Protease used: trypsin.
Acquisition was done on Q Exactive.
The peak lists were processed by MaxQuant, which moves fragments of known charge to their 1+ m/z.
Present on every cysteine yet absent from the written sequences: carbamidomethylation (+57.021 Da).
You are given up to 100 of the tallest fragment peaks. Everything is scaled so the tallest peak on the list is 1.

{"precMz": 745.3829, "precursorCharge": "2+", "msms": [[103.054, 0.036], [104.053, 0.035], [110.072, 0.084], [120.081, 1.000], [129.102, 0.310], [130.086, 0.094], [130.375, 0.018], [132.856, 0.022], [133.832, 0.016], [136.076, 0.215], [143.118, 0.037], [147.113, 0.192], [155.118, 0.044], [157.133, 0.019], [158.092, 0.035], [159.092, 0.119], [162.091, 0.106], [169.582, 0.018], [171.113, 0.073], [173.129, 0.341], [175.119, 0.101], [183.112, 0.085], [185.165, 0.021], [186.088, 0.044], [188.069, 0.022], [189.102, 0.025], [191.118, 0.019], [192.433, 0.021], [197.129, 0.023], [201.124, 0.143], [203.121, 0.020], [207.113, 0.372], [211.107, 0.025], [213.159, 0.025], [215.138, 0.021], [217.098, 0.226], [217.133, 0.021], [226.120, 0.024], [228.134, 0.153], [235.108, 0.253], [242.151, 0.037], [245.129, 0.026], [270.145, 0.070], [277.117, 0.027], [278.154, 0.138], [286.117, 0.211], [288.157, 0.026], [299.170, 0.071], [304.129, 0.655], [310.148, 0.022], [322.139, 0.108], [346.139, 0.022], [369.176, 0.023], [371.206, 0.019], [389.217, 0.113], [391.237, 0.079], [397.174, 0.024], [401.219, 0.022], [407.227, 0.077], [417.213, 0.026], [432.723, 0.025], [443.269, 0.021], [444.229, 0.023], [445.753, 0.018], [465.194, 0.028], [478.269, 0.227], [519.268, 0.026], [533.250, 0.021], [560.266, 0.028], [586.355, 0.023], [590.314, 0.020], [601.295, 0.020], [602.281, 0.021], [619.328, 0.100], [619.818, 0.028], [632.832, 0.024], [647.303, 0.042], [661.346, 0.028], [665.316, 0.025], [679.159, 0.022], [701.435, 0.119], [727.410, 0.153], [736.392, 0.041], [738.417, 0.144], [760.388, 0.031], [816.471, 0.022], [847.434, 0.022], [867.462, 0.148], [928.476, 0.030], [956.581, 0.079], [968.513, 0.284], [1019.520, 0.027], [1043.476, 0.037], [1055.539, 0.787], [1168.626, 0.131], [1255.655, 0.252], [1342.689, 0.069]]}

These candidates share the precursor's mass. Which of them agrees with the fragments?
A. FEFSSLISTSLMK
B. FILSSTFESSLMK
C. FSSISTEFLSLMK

Best fit: C
b and y ion matches: 6 for A, 5 for B and 13 for C.

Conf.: almost certain
Matched peaks:
imm. M	104.053
imm. F	120.081
y1-H2O	129.102
y1-NH3	130.086
y1	147.113
internal SI-CO	173.129
internal SI-H2O	183.112
internal SI	201.124
a2	207.113
b2-H2O	217.098
b2	235.108
internal LM	245.129
internal SSI-H2O	270.145
internal EF	277.117
y2	278.154
internal SSI	288.157
b3-H2O	304.129
b3	322.139
y3	391.237
b4-H2O	417.213
internal STEF	465.194
y4	478.269
y9-H2O++	519.268
y11-H2O++	619.328
y11-NH3++	619.818
y6	738.417
y7	867.462
y8	968.513
y9	1055.539
y10	1168.626
y11	1255.655
y12	1342.689